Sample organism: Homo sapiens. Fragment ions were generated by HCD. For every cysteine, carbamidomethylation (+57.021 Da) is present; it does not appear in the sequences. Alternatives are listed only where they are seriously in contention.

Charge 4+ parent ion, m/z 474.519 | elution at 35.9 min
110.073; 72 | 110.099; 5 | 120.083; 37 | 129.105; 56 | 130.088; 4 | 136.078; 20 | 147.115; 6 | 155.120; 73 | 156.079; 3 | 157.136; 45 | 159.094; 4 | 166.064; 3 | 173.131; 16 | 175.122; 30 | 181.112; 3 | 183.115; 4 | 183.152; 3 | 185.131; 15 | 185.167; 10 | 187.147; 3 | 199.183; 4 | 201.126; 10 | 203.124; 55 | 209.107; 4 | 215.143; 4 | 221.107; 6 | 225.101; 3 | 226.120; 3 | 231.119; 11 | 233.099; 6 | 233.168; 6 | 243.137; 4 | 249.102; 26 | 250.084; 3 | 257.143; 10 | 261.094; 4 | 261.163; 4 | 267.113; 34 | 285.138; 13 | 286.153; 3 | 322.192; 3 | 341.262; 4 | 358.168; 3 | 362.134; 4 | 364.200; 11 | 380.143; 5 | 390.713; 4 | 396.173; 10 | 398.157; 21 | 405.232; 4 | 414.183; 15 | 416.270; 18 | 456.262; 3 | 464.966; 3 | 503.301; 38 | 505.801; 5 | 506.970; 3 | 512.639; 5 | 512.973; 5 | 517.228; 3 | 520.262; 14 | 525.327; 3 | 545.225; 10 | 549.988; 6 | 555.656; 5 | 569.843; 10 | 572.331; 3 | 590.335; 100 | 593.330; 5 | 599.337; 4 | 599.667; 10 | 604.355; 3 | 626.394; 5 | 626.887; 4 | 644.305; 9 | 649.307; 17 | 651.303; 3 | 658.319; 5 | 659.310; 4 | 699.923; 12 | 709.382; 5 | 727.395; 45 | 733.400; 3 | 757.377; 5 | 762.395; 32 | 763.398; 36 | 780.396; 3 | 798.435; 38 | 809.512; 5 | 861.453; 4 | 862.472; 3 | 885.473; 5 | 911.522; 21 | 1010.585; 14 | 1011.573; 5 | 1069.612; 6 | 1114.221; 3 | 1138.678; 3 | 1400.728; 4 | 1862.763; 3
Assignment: VGN(+0.98)RTSLRVIAHSSIQR
Certainty: 80%
Runners-up: VGNRTSLRVIAHSSIQR isolated at M+1 10%
Protein: Alpha-N-acetylgalactosaminide alpha-2,6-sialyltransferase 5 (ST6GALNAC5, Q9BVH7)
Location: 135-151
Observed mass: 1894.047 Da
Fragment annotation for the first candidate: 110.073 (immonium H), 129.105 (a2), 175.122 (y1), 243.137 (y6³⁺), 286.153 (y2-NH3), 322.192 (IAH internal), 364.200 (y6²⁺), 390.713 (y7-H2O²⁺), 416.270 (y3), 456.262 (y8²⁺), 503.301 (y4), 505.801 (y9²⁺), 572.331 (y5-H2O), 590.335 (y5), 599.337 (y16³⁺), 709.382 (y6-H2O), 727.395 (y6), 798.435 (y7), 911.522 (y8), 1010.585 (y9)